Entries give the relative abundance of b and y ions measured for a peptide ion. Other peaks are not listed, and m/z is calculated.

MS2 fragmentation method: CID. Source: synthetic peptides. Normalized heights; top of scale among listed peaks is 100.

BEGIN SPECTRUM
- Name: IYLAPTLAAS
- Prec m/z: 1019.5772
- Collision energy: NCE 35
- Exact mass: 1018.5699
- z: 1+
1) m/z 361.208 (1) y4
2) m/z 390.239 (2) b3
3) m/z 461.276 (7) b4
4) m/z 462.256 (1) y5
5) m/z 558.329 (3) b5
6) m/z 559.309 (70) y6
7) m/z 630.346 (23) y7
8) m/z 659.376 (19) b6
9) m/z 743.430 (8) y8
10) m/z 772.460 (63) b7
11) m/z 843.497 (80) b8
12) m/z 906.493 (1) y9
13) m/z 914.535 (100) b9
END SPECTRUM

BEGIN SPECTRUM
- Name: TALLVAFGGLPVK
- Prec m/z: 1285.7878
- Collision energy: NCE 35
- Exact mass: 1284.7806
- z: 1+
1) m/z 399.260 (3) b4
2) m/z 456.318 (13) y4
3) m/z 498.329 (8) b5
4) m/z 513.340 (22) y5
5) m/z 569.366 (12) b6
6) m/z 570.361 (43) y6
7) m/z 716.434 (13) b7
8) m/z 717.429 (71) y7
9) m/z 773.456 (13) b8
10) m/z 788.466 (58) y8
11) m/z 830.477 (100) b9
12) m/z 887.535 (24) y9
13) m/z 943.561 (49) b10
14) m/z 1000.619 (19) y10
15) m/z 1040.614 (5) b11
16) m/z 1113.703 (15) y11
17) m/z 1139.682 (5) b12
18) m/z 1184.740 (4) y12
END SPECTRUM

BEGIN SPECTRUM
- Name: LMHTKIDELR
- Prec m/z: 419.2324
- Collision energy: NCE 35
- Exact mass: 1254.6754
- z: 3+
1) m/z 175.119 (3) y1
2) m/z 209.126 (1) y3^2
3) m/z 242.123 (1) b4^2
4) m/z 245.132 (9) b2
5) m/z 288.203 (18) y2
6) m/z 306.170 (4) b5^2
7) m/z 323.182 (6) y5^2
8) m/z 362.712 (8) b6^2
9) m/z 387.229 (4) y6^2
10) m/z 417.246 (1) y3
11) m/z 420.226 (1) b7^2
12) m/z 437.753 (22) y7^2
13) m/z 483.238 (1) b4
14) m/z 484.747 (4) b8^2
15) m/z 506.283 (100) y8^2
16) m/z 532.273 (15) y4
17) m/z 541.289 (1) b9^2
18) m/z 571.803 (25) y9^2
19) m/z 611.333 (4) b5
20) m/z 645.357 (8) y5
21) m/z 724.417 (4) b6
22) m/z 773.452 (4) y6
23) m/z 839.444 (1) b7
24) m/z 874.499 (3) y7
25) m/z 968.487 (1) b8
26) m/z 1011.558 (1) y8
END SPECTRUM

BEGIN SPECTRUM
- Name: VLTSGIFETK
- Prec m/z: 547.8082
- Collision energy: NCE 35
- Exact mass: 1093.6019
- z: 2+
1) m/z 213.160 (18) b2
2) m/z 248.160 (4) y2
3) m/z 314.207 (6) b3
4) m/z 319.181 (1) y5^2
5) m/z 377.203 (3) y3
6) m/z 391.208 (1) y7^2
7) m/z 401.239 (2) b4
8) m/z 441.732 (10) y8^2
9) m/z 458.261 (3) b5
10) m/z 498.274 (2) y9^2
11) m/z 524.271 (9) y4
12) m/z 571.345 (5) b6
13) m/z 637.356 (4) y5
14) m/z 694.377 (11) y6
15) m/z 718.413 (3) b7
16) m/z 781.409 (15) y7
17) m/z 847.456 (5) b8
18) m/z 882.457 (100) y8
19) m/z 948.504 (2) b9
20) m/z 995.541 (3) y9
END SPECTRUM

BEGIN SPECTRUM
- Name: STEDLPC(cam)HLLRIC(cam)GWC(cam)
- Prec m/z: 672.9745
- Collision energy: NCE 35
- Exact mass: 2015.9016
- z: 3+
1) m/z 189.087 (1) b2
2) m/z 318.130 (1) b3
3) m/z 365.128 (2) y2
4) m/z 422.149 (2) y3
5) m/z 426.186 (1) y6^2
6) m/z 433.157 (2) b4
7) m/z 527.237 (1) b9^2
8) m/z 539.270 (1) y8^2
9) m/z 546.241 (5) b5
10) m/z 582.180 (4) y4
11) m/z 583.779 (3) b10^2
12) m/z 643.293 (1) b6
13) m/z 661.830 (8) b11^2
14) m/z 687.815 (1) y10^2
15) m/z 695.264 (3) y5
16) m/z 718.372 (6) b12^2
17) m/z 736.341 (42) y11^2
18) m/z 792.883 (11) y12^2
19) m/z 798.387 (12) b13^2
20) m/z 803.324 (1) b7
21) m/z 826.898 (10) b14^2
22) m/z 850.397 (22) y13^2
23) m/z 851.365 (7) y6
24) m/z 914.918 (52) y14^2
25) m/z 919.937 (100) b15^2
26) m/z 940.383 (1) b8
27) m/z 964.449 (1) y7
28) m/z 965.442 (2) y15^2
29) m/z 1053.467 (1) b9
30) m/z 1077.533 (1) y8
31) m/z 1166.551 (1) b10
32) m/z 1214.592 (1) y9
END SPECTRUM